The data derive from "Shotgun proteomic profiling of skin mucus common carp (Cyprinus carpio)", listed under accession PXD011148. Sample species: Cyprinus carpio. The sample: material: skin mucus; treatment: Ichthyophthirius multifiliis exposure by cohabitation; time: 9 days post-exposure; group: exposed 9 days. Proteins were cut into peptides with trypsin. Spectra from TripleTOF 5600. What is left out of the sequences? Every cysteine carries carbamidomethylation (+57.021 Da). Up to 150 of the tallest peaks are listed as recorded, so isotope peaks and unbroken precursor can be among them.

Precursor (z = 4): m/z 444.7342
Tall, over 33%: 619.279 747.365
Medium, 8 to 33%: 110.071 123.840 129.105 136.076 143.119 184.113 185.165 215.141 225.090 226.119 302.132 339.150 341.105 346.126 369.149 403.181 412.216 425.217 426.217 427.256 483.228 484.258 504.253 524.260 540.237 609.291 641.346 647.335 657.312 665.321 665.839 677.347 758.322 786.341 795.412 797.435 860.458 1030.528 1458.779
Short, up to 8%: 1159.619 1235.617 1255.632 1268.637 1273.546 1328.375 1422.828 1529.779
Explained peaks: 143.119 (a2), 425.217 (y11^3+), 504.253 (y4), 619.279 (y5), 665.839 (y12^2+), 747.365 (y6), 786.341 (b8-NH3), 860.458 (y7), 1159.619 (y10), 1255.632 (b12-NH3), 1458.779 (y13)
Proposed sequence: GIM[Oxidation]KGNEGILKDNSQR
Posterior probability: 99%
Not ruled out: nothing close
Elemental formula: C72H126N24O26S
Precursor error: +4.6 ppm
Share of listed intensity explained: 42%
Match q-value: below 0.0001
Order not fixed by the main ion series: G1-M3, E7-I9, N13-R16